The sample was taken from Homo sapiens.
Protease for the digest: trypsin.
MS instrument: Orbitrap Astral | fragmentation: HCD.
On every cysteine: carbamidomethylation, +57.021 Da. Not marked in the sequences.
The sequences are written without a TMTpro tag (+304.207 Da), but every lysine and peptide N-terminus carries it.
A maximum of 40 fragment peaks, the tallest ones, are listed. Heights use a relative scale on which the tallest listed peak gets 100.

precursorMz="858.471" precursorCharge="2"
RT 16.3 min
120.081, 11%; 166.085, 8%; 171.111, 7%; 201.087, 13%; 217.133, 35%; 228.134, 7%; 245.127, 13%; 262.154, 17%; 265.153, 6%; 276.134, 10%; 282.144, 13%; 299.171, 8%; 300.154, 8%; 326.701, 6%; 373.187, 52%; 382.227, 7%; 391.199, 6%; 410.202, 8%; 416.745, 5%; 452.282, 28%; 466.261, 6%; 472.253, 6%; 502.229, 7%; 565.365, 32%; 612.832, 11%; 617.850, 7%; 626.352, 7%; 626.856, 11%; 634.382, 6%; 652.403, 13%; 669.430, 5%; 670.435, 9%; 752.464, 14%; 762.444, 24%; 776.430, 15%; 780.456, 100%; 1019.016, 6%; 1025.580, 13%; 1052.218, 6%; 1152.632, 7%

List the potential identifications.
FLSQPFQVAEVF
How sure: confident, 99%
Other possibilities: none found

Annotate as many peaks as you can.
166.085 [y1 +F], 265.153 [y2 +V], 452.282 [b1 +F], 565.365 [b2 +L], 652.403 [b3 +S], 780.456 [b4 +Q], 1152.632 [b7 +PFQ], 634.382 [b3-H2O], 762.444 [b4-H2O], 752.464 [a4], 171.111 [int. VA], 201.087 [int. AE], 217.133 [int. PF-CO], 228.134 [int. QV], 245.127 [int. PF], 276.134 [int. FQ], 282.144 [int. VAE-H2O], 299.171 [int. QVA], 300.154 [int. VAE], 373.187 [int. QPF], 472.253 [int. PFQV], 120.081 [immonium F]

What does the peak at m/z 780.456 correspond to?
Ion: b4. m/z: 780.456. Corresponds to the first 4 residues (FLSQ), charge 1+.